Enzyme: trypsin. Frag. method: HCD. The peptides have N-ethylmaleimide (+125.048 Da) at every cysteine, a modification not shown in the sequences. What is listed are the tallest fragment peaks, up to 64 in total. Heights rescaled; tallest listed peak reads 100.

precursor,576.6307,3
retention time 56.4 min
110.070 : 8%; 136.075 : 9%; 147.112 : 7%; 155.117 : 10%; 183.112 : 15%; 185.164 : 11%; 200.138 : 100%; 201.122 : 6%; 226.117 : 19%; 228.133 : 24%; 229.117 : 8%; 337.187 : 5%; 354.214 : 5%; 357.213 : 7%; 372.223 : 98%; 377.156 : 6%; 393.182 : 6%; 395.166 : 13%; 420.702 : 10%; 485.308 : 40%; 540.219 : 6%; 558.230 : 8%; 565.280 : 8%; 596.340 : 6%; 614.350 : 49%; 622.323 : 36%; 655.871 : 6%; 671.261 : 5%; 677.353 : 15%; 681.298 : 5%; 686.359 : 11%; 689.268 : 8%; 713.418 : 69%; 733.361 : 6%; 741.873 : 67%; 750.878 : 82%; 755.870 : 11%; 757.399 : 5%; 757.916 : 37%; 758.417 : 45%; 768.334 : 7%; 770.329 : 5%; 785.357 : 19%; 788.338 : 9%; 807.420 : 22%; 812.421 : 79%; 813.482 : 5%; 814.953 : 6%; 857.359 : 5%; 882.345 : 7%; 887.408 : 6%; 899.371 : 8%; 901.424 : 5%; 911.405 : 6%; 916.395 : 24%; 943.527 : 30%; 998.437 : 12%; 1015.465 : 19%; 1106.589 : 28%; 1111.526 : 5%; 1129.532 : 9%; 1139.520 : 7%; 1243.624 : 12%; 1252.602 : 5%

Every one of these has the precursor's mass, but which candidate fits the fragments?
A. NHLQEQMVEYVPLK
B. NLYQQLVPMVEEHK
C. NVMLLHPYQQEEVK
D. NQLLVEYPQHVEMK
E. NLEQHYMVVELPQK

Best fit: E

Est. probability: 99%
Ions assigned:
110.070,H immonium
136.075,Y immonium
147.112,y1
200.138,a2
201.122,int. VE-CO
226.117,int. PQ
228.133,b2
229.117,int. VE
354.214,y3-H2O
357.213,y6^2
372.223,y3
377.156,int. EQH-H2O
393.182,b6^2
395.166,int. EQH
485.308,y4
558.230,int. EQHY
596.340,y5-H2O
614.350,y5
622.323,y10^2
677.353,y11-H2O^2
686.359,y11^2
713.418,y6
741.873,y12-H2O^2
750.878,y12^2
768.334,b6-NH3
785.357,b6
807.420,y13^2
899.371,b7-NH3
916.395,b7
943.527,y8
998.437,b8-NH3
1015.465,b8
1106.589,y9